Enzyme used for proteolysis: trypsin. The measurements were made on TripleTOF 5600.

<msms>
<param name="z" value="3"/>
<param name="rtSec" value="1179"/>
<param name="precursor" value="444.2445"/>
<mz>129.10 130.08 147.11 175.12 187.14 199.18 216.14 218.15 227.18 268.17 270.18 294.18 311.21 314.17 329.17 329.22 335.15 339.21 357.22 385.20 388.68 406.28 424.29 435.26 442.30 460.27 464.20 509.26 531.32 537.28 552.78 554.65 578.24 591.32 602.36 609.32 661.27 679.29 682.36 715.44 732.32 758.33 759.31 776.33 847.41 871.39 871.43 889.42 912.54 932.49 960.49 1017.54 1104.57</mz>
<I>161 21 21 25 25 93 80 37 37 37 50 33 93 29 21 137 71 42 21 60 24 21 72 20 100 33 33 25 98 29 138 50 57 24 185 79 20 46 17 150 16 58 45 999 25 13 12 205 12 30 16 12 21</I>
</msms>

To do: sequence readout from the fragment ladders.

The 3+ precursor ion, m/z 444.2445, has neutral mass 1329.712 Da.

y ladder from the C-terminus, baseline water + proton = 19.018:
y1 175.12: +156.10 = R
y2 335.15: +160.03 = C(+57.02)
y3 464.20: +129.05 = E
y4 578.24: +114.04 = N
y5 679.29: +101.05 = T
y6 776.33: +97.04 = P
y7 889.42: +113.09 = L/I
Subtracting the last y ion from MH+: 441.30 = a gap (residues unknown)

For the b series, read from the N-terminus and start from a proton (1.007):
b2 227.18: +226.17 = perhaps L/I + L/I
b4 442.30: +215.12 = a gap that could be K + S

Together the steps give <gap 226.17><gap 215.12>LPTNEC[Carbamidomethyl]R, with each open stretch written as its mass. Mass does not tell L from I, so L stands for either.

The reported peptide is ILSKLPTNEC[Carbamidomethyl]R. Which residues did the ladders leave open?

- IL: calculated 226.168, observed 226.17
- SK: calculated 215.127, observed 215.12
Whole peptide: calculated 1329.707 Da, measured 1329.712.

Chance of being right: 99%
Peak assignments:
y1 +R: 175.12
y2 +C[Carbamidomethyl]: 335.15
y3 +E: 464.20
y4 +N: 578.24
y5 +T: 679.29
y6 +P: 776.33
y7 +L: 889.42
y8^2 +K: 509.26
y9^2 +S: 552.78
y10^2 +L: 609.32
b2 +IL: 227.18
b4 +SK: 442.30
y5-18: 661.27
y6-18: 758.33
y6-17: 759.31
b4-18: 424.29
a2: 199.18
internal-SK: 216.14
internal-LSK-18: 311.21
internal-LSK: 329.22